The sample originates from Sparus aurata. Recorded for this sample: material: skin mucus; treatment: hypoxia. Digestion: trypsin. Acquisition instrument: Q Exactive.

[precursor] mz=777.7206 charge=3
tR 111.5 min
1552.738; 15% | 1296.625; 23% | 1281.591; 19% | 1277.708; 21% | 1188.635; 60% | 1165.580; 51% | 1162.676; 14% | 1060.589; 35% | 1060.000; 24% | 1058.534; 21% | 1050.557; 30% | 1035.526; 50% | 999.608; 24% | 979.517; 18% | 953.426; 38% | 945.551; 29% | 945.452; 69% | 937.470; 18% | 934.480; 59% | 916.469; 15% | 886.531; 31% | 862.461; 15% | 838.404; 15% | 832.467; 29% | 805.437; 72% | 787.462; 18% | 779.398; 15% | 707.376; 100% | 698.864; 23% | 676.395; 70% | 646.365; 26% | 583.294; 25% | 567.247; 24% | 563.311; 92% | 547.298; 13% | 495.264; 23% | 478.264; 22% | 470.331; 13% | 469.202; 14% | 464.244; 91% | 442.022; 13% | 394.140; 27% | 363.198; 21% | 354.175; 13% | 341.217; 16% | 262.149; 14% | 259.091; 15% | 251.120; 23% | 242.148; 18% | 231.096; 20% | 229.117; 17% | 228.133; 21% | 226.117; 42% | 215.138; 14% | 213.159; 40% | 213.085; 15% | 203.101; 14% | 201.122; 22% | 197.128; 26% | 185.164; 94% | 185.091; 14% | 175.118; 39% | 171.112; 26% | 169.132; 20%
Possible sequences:
- LVGESGHVTGIDMTEELVTTSR 0.99
Molecular formula: C97H163N27O37S | Mass error: -1.0 ppm | Intensity explained: 52% | Cleavages seen: 14 of 21 | Protein: Arsenite methyltransferase (zgc:153372, A0A671XKW9) | Position in protein: 91-112
Ions assigned:
internal-GI 171.112
y1 175.118
internal-TT-H2O 185.091
a2 185.164
internal-VT 201.122
internal-TT 203.101
internal-TE-H2O 213.085
b2 213.159
internal-ID 229.117
internal-TE 231.096
internal-EE 259.091
y2 262.149
y3 363.198
y4 464.244
y5 563.311
b12++ 583.294
y6 676.395
b8 779.398
y7 805.437
y8-H2O 916.469
y8 934.480
b10 937.470
y9 1035.526
b11 1050.557
y20++ 1060.000
b12 1165.580
y11 1281.591
b13 1296.625
y14 1552.738